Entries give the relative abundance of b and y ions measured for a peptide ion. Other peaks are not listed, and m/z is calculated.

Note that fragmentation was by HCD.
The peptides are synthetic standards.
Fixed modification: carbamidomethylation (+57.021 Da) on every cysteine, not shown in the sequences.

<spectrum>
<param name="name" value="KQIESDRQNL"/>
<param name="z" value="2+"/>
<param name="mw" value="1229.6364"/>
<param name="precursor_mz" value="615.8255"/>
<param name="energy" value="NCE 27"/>
<peak_mz>132.1019 246.1448 257.1608 370.2449 374.2034 429.2274 431.2067 487.7487 493.2567 499.2875 530.3045 550.2782 551.7780 586.3195 645.3315 701.3464 732.3635 857.4476 861.4061 974.4902 985.5061 1102.5487</peak_mz>
<I>1.0 2.7 13.5 17.4 2.1 1.3 0.8 0.7 6.3 8.7 16.2 26.6 14.6 2.0 6.9 11.3 30.8 3.8 49.4 100.0 1.7 59.9</I>
<ion>"y1+" "y2+" "b2+" "b3+" "y3+" "b7++" "y7++" "y8++" "b8++" "b4+" "y4+" "b9++" "y9++" "b5+" "y5+" "b6+" "y6+" "b7+" "y7+" "y8+" "b8+" "y9+"</ion>
</spectrum>

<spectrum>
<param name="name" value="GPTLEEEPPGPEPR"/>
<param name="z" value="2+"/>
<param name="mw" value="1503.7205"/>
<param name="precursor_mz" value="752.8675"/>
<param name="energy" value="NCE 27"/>
<peak_mz>155.0815 175.1190 256.1292 272.1717 369.2133 375.2007 401.2143 498.2558 498.2671 555.2885 627.2985 652.3413 675.8304 724.3568 749.3940 756.3410 853.3938 878.4366 950.4465 1007.4680 1007.4792 1136.5219 1233.5634 1249.6060 1350.6536</peak_mz>
<I>4.1 0.8 14.2 8.7 5.4 3.4 0.3 9.2 9.2 2.8 5.8 10.6 0.2 3.0 100.0 15.1 2.6 17.5 1.0 28.8 28.8 31.3 2.1 9.5 5.6</I>
<ion>"b2+" "y1+" "b3+" "y2+" "b4+" "y7++" "y3+" "b5+" "y4+" "y5+" "b6+" "y6+" "y12++" "y13++" "y7+" "b7+" "b8+" "y8+" "b9+" "b10+" "y9+" "y10+" "b12+" "y11+" "y12+"</ion>
</spectrum>

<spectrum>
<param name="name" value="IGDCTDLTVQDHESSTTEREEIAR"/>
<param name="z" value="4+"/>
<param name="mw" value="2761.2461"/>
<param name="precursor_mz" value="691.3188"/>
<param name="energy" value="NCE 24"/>
<peak_mz>171.1128 175.1190 286.1397 446.1704 515.5815 596.6100 629.6328 639.8179 662.2450 663.3154 701.0101 704.3392 739.3524 742.8198 772.8686 773.0349 826.3785 830.3821 864.7208 883.7280 894.4114 943.9456 994.4694 1108.5249 1159.0487</peak_mz>
<I>14.3 4.1 14.5 7.6 7.2 7.2 9.1 7.4 6.2 34.2 21.9 6.6 34.3 2.4 9.8 51.6 32.4 8.5 33.3 100.0 19.8 12.0 12.6 3.2 3.0</I>
<ion>"b2+" "y1+" "b3+" "b4+" "y13+++" "y15+++" "y16+++" "y11++" "b6+" "y17+++" "y18+++" "y12++" "y19+++" "b13++" "y13++" "y20+++" "y21+++" "y14++" "y22+++" "y23+++" "y15++" "y16++" "y17++" "y19++" "y20++"</ion>
</spectrum>

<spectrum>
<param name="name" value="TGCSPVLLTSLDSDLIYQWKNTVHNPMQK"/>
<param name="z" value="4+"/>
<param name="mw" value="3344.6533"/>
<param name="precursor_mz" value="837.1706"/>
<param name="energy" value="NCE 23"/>
<peak_mz>136.0755 147.1128 159.0764 319.1071 406.1391 503.2646 602.2603 617.3076 634.0015 715.3444 739.6968 754.3665 777.3914 806.4021 828.4284 840.0847 877.7794 893.9565 910.4583 915.4741 929.4761 948.4969 950.4985 980.8478 1008.0120 1009.8585 1051.5281 1063.2020 1068.5255 1109.0415 1165.5835 1209.0995 1259.6234 1316.1654 1372.7074 1672.8462</peak_mz>
<I>27.4 12.0 14.6 27.9 22.3 6.2 17.0 4.8 4.4 25.0 5.9 5.0 4.9 18.0 50.8 38.5 11.1 27.6 4.2 14.1 9.8 4.5 15.3 100.0 8.9 30.0 29.3 7.4 8.9 63.1 18.2 35.1 53.2 17.2 9.1 4.8</I>
<ion>"immonium Y" "y1+" "b2+" "b3+" "b4+" "y4+" "b6+" "y5+" "y15+++" "b7+" "y18+++" "y6+" "y19+++" "y20+++" "b8+" "y21+++" "y22+++" "y14++" "b24+++" "y23+++" "b9+" "y24+++" "y15++" "y25+++" "y16++" "y26+++" "y17++" "y27+++" "y9+" "y18++" "y19++" "y20++" "y21++" "y22++" "y23++" "b16+"</ion>
</spectrum>

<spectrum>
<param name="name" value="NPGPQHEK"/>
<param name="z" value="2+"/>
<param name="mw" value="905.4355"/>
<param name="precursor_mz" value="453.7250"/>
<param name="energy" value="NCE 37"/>
<peak_mz>147.1128 212.1030 269.1244 276.1554 316.1510 319.6665 348.1772 396.7036 413.2143 541.2729 638.3256 695.3471 792.3999</peak_mz>
<I>30.7 35.1 1.7 18.2 2.5 24.3 18.0 100.0 66.0 10.2 76.4 96.6 28.8</I>
<ion>"y1+" "b2+" "b3+" "y2+" "b6++" "y5++" "y6++" "y7++" "y3+" "y4+" "y5+" "y6+" "y7+"</ion>
</spectrum>

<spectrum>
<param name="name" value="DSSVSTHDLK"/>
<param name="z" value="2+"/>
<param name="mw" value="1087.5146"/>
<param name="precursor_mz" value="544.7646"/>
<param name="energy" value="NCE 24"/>
<peak_mz>147.1128 203.0663 260.1969 290.0983 375.2238 443.7351 487.2511 512.2827 700.3624 799.4308 829.3323 886.4629</peak_mz>
<I>44.5 19.2 34.5 19.3 11.9 43.9 26.7 10.4 100.0 24.4 35.3 36.9</I>
<ion>"y1+" "b2+" "y2+" "b3+" "y3+" "y8++" "y9++" "y4+" "y6+" "y7+" "b8+" "y8+"</ion>
</spectrum>

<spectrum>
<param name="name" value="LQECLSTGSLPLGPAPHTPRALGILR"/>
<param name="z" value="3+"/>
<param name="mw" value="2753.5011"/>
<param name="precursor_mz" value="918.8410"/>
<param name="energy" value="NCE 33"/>
<peak_mz>175.1190 242.1499 288.2030 371.1925 448.2954 458.3085 498.8193 531.2231 615.8751 642.4297 644.3073 699.9200 728.4308 784.9728 833.4992 890.0413 933.5573 962.0680 1012.5918 1056.1078 1112.6499 1192.6652 1257.1865</peak_mz>
<I>33.9 67.6 2.4 26.2 5.7 2.5 2.9 14.3 20.4 2.1 4.5 11.8 23.0 3.6 100.0 17.5 13.7 36.5 26.6 48.5 14.6 11.0 12.2</I>
<ion>"y1+" "b2+" "y2+" "b3+" "y8++" "y4+" "y9++" "b4+" "y11++" "y6+" "b5+" "y13++" "y14++" "y15++" "y16++" "y17++" "y18++" "y19++" "y20++" "y21++" "y22++" "y23++" "y24++"</ion>
</spectrum>

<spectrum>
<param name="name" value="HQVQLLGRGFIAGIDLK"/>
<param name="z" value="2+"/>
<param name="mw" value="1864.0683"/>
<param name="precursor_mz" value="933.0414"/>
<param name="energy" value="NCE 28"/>
<peak_mz>147.1128 260.1969 266.1248 365.1932 375.2238 493.2518 545.3244 545.3293 616.3665 625.3618 660.8804 689.3911 719.4199 729.4505 745.9332 800.4827 803.4467 859.9886 864.5120 933.5404 1136.6323 1146.6630 1249.7164 1259.7471 1320.7535 1372.8311 1490.8590 1500.8896 1599.9581 1605.8860</peak_mz>
<I>0.9 2.8 3.0 1.1 1.7 0.7 1.6 1.6 1.5 0.6 0.3 1.2 0.7 0.3 0.9 0.3 8.0 2.7 1.4 100.0 0.2 0.8 0.9 0.3 0.8 0.6 0.6 0.3 0.7 0.8</I>
<ion>"y1+" "y2+" "b2+" "b3+" "y3+" "b4+" "y10++" "y5+" "y6+" "b11++" "b12++" "b13++" "b6+" "y7+" "b14++" "y15++" "b15++" "b16++" "y16++" "y9+" "b10+" "y11+" "b11+" "y12+" "b12+" "y13+" "b14+" "y14+" "y15+" "b15+"</ion>
</spectrum>

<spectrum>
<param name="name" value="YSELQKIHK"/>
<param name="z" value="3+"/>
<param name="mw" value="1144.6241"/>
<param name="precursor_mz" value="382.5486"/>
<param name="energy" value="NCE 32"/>
<peak_mz>147.1128 251.1026 284.1717 327.2083 380.1452 383.7503 397.2558 448.2716 491.7876 500.2665 525.3508 653.4093 766.4934</peak_mz>
<I>74.0 11.1 100.0 6.1 7.1 44.2 50.3 15.0 75.0 7.4 52.5 43.6 52.9</I>
<ion>"y1+" "b2+" "y2+" "y5++" "b3+" "y6++" "y3+" "y7++" "y8++" "b8++" "y4+" "y5+" "y6+"</ion>
</spectrum>

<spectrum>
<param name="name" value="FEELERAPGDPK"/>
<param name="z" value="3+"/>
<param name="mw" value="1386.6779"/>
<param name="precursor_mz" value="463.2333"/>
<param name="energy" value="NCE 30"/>
<peak_mz>147.1128 244.1656 277.1183 402.6980 406.1609 416.2140 435.2274 438.2165 491.7694 513.2667 519.2449 556.2908 572.7671 584.3038 620.8120 804.3887 875.4258 982.5316</peak_mz>
<I>13.4 100.0 24.4 0.4 5.2 0.8 1.7 0.2 1.5 1.7 0.3 6.2 0.2 0.3 5.4 1.8 2.4 0.2</I>
<ion>"y1+" "y2+" "b2+" "b6++" "b3+" "y4+" "y8++" "b7++" "y9++" "y5+" "b4+" "y10++" "b10++" "y6+" "y11++" "b6+" "b7+" "y9+"</ion>
</spectrum>

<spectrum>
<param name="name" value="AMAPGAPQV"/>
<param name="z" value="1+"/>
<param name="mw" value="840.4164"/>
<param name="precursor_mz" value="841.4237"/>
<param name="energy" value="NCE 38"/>
<peak_mz>118.0863 203.0849 246.1448 274.1220 343.1976 371.1747 414.2347 428.1962 499.2333 568.3090 639.3461</peak_mz>
<I>0.5 12.8 21.1 4.1 100.0 0.6 4.7 7.9 1.7 12.1 1.1</I>
<ion>"y1+" "b2+" "y2+" "b3+" "y3+" "b4+" "y4+" "b5+" "b6+" "y6+" "y7+"</ion>
</spectrum>

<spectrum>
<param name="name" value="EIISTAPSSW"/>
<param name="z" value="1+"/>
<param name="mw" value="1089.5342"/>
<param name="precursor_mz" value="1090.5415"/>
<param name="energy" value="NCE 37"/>
<peak_mz>205.0972 243.1339 292.1292 356.2180 379.1612 443.2500 476.2140 547.2511</peak_mz>
<I>63.4 100.0 86.3 19.5 15.9 3.2 67.7 9.5</I>
<ion>"y1+" "b2+" "y2+" "b3+" "y3+" "b4+" "y4+" "y5+"</ion>
</spectrum>

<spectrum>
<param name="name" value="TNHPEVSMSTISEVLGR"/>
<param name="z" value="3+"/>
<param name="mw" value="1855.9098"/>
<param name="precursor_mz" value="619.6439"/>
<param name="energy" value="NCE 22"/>
<peak_mz>232.1404 330.6874 345.2245 387.2294 437.7533 444.2929 448.7002 542.7401 573.3355 599.2820 642.7981 660.3675 678.3206 707.3194 756.8536 765.3526 773.4516 813.3956 874.4993 961.5313 983.4251 1084.4728 1197.5569</peak_mz>
<I>18.0 3.3 14.9 7.9 2.1 17.3 2.0 7.4 27.7 11.4 9.5 100.0 7.5 7.2 8.4 7.6 20.6 3.3 4.0 3.7 2.9 13.9 2.5</I>
<ion>"y2+" "y6++" "y3+" "y7++" "y8++" "y4+" "b8++" "b10++" "y5+" "b11++" "b12++" "y6+" "b6+" "b13++" "b14++" "b7+" "y7+" "b15++" "y8+" "y9+" "b9+" "b10+" "b11+"</ion>
</spectrum>

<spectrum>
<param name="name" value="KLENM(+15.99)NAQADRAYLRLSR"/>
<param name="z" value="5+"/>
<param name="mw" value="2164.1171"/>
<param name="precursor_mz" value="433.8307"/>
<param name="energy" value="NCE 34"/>
<peak_mz>175.1190 242.1863 262.1510 266.1717 316.6573 322.7137 345.5454 371.2289 375.2350 383.8878 404.2454 407.5668 409.1973 439.7640 450.2530 473.9320 485.2718 511.9463 517.8145 560.9581 632.3073 664.3424 746.3502</peak_mz>
<I>30.6 7.7 8.9 2.1 5.8 3.8 39.9 11.8 15.5 7.0 7.0 72.0 1.7 16.8 100.0 88.9 16.1 46.0 4.6 4.6 4.9 1.9 2.9</I>
<ion>"y1+" "b2+" "y2+" "y4++" "b5++" "y5++" "y8+++" "b3+" "y3+" "y9+++" "y6++" "y10+++" "b7++" "y7++" "y11+++" "y12+++" "b4+" "y13+++" "y8++" "y14+++" "b5+" "b17+++" "b6+"</ion>
</spectrum>